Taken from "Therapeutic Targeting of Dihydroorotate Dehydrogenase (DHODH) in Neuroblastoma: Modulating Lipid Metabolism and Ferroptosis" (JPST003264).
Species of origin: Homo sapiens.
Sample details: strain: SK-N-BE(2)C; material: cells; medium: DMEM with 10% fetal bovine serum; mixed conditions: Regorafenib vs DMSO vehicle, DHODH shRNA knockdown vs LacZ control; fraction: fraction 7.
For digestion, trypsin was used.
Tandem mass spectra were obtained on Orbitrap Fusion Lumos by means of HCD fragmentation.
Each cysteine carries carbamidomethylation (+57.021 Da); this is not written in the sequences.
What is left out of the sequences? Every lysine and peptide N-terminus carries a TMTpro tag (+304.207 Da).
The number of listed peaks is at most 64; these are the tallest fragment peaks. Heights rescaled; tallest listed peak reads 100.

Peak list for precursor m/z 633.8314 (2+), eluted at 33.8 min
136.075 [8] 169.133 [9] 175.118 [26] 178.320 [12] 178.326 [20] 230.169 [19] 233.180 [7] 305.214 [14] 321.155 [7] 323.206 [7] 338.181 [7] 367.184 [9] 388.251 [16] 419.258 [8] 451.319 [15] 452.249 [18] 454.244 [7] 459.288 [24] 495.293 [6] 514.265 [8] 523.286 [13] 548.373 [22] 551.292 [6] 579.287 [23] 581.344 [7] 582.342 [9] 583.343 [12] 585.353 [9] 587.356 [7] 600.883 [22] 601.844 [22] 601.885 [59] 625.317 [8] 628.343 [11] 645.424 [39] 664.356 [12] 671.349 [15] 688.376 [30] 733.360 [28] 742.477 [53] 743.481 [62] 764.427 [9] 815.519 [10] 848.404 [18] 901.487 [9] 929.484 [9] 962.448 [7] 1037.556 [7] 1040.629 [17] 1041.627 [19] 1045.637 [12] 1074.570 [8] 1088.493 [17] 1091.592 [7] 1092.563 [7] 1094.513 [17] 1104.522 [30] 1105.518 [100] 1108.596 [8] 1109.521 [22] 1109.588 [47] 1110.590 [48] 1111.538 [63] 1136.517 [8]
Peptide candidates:
1) NCPGPVYR (confidence 0.98)
Chemical formula: C49[13C]7H88N14[15N]2O15S | Calculated monoisotopic mass: 1265.6511 Da | Matched intensity: 18% | Cleavages seen: 5 of 7 | Protein: ALK tyrosine kinase receptor (ALK, Q9UM73) | Position in protein: 1353-1360 | Species: Homo sapiens | Neutral mass: 1265.648 Da | Stretches of unproven order: P3-G4, P5-V6
Labelled peaks: 175.118: y1 +R; 338.181: y2 +Y; 688.376: y6; 848.404: y7 +C; 419.258: b1 +N; 579.287: b2 +C; 733.360: b4 +PG; 929.484: b6 +PV; 321.155: y2-NH3; 671.349: y6-NH3; 551.292: a2; 901.487: a6; 625.317: precursor-NH3++; 136.075: immonium Y; 305.214: intact tag